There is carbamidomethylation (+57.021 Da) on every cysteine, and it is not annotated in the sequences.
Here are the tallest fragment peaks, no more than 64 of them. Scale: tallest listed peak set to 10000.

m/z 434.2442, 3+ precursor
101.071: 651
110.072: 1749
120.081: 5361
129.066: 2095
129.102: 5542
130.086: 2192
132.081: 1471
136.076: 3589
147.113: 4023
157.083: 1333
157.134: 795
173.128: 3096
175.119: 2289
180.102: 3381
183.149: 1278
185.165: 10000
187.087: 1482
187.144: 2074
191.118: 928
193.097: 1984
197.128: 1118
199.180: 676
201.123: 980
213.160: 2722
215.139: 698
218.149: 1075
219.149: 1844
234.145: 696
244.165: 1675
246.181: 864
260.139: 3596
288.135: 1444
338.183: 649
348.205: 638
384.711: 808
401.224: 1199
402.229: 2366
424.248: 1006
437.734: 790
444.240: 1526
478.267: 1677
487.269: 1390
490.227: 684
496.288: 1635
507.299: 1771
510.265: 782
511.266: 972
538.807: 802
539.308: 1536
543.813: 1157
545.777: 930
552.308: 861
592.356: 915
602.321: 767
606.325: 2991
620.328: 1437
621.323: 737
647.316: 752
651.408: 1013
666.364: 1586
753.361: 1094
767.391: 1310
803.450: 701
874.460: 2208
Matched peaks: 147.113 y1 +K; 246.181 y2 +V; 173.128 y3++ +V; 803.450 y7; 402.229 y7++; 507.299 y9++ +PL; 288.135 b2 +TW; 129.102 y1-H2O; 130.086 y1-NH3; 260.139 a2; 110.072 imm. H
Possible sequences:
* TWPLHSPHVVK [75%]
* TWPIHSPHVVK [20%]
Mass alone cannot separate the I and L versions.
Neutral mass: 1299.711 Da

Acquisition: Enzyme used for proteolysis: trypsin.